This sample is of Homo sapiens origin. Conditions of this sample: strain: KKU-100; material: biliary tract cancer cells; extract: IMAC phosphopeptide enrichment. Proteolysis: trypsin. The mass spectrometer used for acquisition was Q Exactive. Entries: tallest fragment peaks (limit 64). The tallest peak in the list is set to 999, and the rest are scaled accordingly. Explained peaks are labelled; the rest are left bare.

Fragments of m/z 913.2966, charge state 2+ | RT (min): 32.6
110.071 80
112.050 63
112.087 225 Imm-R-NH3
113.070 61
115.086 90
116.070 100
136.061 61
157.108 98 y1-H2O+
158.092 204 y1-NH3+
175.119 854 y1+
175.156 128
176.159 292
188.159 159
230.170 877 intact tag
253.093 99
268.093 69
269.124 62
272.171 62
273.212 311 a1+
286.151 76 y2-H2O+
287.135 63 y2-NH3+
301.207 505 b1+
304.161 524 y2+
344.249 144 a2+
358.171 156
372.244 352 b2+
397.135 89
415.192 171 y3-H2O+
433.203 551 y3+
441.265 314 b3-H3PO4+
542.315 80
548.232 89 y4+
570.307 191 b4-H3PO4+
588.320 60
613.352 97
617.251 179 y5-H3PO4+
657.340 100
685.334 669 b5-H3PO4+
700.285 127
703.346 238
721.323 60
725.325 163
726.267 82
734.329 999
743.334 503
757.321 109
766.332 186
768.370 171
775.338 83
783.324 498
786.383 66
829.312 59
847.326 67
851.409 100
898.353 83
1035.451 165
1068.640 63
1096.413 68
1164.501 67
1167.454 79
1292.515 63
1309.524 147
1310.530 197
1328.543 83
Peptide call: [TMT6plex]-AAS[Phospho]EDM[Oxidation]T[Phospho]S[Phospho]DEER
Certainty: firm, 98%
PTMs: a TMT 6/10/11-plex tag on the N-terminus, phosphorylation on S3, oxidation on M6, phosphorylation on T7 and phosphorylation on S8
Monoisotopic mass: 1824.5766 Da
Precursor mass error: +1.1 ppm
Explained intensity: 50%
Backbone bonds with an ion: 6 of 11
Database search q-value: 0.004
Source protein: Protein capicua homolog (CIC, Q96RK0)
Taxon: Homo sapiens
Residues whose order the peaks leave open: S3-S8